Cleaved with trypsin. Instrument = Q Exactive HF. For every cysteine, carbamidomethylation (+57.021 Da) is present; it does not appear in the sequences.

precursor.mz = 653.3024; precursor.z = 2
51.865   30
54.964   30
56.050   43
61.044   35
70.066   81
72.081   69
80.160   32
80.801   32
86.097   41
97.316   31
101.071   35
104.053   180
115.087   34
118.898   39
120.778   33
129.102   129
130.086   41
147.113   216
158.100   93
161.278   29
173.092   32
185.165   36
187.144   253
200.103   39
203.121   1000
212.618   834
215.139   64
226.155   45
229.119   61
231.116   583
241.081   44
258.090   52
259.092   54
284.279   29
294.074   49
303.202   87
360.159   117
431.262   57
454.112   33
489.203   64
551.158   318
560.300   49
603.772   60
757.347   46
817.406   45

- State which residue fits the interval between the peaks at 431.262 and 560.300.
  For a gap of 129.038, the match is glutamate (E), with residue mass 129.043.

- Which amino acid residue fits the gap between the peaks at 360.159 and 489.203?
  The residue mass of glutamate (E) is 129.043, which matches the gap of 129.044.

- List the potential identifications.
  MVEEQEEQGVK
Confidence: 99%

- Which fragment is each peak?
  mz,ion
147.113,y1+ +K
303.202,y3+ +GV
431.262,y4+ +Q
560.300,y5+ +E
817.406,y7+ +QE
231.116,b2+ +MV
360.159,b3+ +E
489.203,b4+ +E
129.102,y1-H2O+
130.086,y1-NH3+
203.121,a2+
229.119,int VE
241.081,int EE-H2O
259.092,int EE
72.081,Imm-V
101.071,Imm-Q
104.053,Imm-M

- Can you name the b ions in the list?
  b2, b3 and b4.

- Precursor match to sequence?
  The deviation from the calculated m/z of 653.3032 is -1.2 ppm.

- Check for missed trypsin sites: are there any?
  Missed sites: 0.